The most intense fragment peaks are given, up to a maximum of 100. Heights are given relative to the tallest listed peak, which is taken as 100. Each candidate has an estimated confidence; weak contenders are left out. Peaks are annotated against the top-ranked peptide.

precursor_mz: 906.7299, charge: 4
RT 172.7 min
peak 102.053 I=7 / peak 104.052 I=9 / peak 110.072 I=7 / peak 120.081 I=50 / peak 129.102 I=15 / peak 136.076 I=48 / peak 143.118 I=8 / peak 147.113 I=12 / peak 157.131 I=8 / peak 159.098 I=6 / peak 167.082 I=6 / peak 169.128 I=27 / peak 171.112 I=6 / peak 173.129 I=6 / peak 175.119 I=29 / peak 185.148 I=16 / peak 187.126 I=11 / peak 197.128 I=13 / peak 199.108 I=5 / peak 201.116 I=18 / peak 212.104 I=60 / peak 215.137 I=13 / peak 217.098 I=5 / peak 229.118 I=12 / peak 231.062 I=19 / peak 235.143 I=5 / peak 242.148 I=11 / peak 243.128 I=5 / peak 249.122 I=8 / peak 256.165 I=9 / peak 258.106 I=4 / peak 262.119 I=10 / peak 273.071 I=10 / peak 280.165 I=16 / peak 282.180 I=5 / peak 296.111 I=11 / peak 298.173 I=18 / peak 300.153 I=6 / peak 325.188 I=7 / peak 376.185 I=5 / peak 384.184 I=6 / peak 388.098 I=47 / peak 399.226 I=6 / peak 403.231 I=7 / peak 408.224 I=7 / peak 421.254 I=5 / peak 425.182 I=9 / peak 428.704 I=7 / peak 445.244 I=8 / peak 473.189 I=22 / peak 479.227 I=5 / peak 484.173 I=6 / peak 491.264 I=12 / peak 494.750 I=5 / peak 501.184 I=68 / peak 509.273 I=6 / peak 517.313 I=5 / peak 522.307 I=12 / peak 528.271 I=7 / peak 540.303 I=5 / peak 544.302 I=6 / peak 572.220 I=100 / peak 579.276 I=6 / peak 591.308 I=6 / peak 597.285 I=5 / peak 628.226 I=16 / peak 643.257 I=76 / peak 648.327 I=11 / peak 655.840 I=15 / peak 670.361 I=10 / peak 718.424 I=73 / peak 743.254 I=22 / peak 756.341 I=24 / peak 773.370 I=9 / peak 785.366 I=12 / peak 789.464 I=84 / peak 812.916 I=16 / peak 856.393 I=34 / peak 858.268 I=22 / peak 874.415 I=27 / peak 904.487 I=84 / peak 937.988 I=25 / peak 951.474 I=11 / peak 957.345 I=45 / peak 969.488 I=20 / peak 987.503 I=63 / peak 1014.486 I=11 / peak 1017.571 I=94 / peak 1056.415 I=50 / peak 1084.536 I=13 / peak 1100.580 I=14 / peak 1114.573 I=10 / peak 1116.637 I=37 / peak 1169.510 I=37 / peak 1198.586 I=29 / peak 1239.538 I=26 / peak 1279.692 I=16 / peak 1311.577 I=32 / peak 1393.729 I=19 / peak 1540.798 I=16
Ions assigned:
175.119 y1 +R
421.254 y3 +FV
522.307 y4 +T
718.424 y6 +PV
789.464 y7 +A
904.487 y8 +D
1017.571 y9 +I
1116.637 y10 +V
1279.692 y11 +Y
1393.729 y12 +N
1540.798 y13 +F
199.108 b2 +TP
298.173 b3 +V
399.226 b4 +T
528.271 b5 +E
874.415 b9
987.503 b10 +L
1084.536 b11 +P
1198.586 b12 +N
280.165 b3-H2O
597.285 b6-H2O
785.366 b8-H2O
856.393 b9-H2O
969.488 b10-H2O
171.112 a2
197.128 int PV
212.104 int PN
229.118 int ID
242.148 int IQ
249.122 int TF
262.119 int FN
282.180 int ALP
300.153 int IDA
325.188 int LPN
408.224 int PNPV
425.182 int FNY
445.244 int PVTF
509.273 int PNPVT
102.053 Imm-E
120.081 Imm-F
136.076 Imm-Y
Best candidate: TPVTESTSALPNPVTFIQTVFNYVIDAPVTFVR [99%]
Mods: none; Chemical formula: C168H259N39O50; Calculated mass: 3622.8923 Da; Matched intensity: 49%; Cleavages seen: 19 of 32; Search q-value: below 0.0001; Taxon: Gallus gallus; Observed mass: 3622.890 Da; Stretches of unproven order: T1-P2, S6-A9, P13-V20, P28-V29, F31-V32

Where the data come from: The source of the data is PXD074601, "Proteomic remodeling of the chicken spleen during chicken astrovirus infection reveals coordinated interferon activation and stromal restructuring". Sample from Gallus gallus. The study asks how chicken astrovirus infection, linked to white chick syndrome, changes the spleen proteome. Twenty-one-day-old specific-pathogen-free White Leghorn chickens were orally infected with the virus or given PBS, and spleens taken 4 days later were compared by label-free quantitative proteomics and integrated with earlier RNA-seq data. Sample conditions: strain: specific-pathogen-free White Leghorn; material: spleen; time: 4 days post-infection. Digestion: trypsin. Source instrument: Q Exactive.